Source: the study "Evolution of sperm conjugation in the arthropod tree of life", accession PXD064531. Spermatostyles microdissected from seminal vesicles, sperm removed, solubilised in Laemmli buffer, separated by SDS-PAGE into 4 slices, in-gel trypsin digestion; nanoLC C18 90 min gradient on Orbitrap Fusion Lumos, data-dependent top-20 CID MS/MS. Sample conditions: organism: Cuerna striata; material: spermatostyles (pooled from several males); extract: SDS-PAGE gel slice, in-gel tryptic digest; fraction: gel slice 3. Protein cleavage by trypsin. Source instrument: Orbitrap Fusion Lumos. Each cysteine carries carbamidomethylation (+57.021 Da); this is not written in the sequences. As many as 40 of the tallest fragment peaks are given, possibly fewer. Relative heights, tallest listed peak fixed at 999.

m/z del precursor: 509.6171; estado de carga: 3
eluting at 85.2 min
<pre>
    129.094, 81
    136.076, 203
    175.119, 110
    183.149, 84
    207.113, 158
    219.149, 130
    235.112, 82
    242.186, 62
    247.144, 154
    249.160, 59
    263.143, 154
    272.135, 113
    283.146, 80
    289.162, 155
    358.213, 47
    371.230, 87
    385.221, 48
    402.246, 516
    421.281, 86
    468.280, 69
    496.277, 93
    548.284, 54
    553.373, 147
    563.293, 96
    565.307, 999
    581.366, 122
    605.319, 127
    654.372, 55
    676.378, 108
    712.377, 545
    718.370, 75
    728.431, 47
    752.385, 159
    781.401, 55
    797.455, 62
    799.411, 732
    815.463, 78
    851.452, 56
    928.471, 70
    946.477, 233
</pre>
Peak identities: 565.307 [y4] | 799.411 [y6] | 712.377 [y5] | 402.246 [y3] | 946.477 [y7] | 136.076 [Imm-Y] | 289.162 [y2] | 553.373 [a5] | 581.366 [b5] | 272.135 [y2-17] | 175.119 [y1] | 371.230 [b3] | 815.463 [b7] | 928.471 [y7-18] | 468.280 [b4] | 797.455 [b7-18] | 242.186 [b2] | 781.401 [y6-18] | 548.284 [y4-17] | 385.221 [y3-17] | 728.431 [b6] | 358.213 [int. PIF]
Peptide call: LKEPIFSFYINR, confident
Modifications: none | Chemical formula: C74H111N17O18 | Monoisotopic mass: 1525.8293 Da | Precursor neutral mass: 1525.829 Da | Stretches of unproven order: L1-K2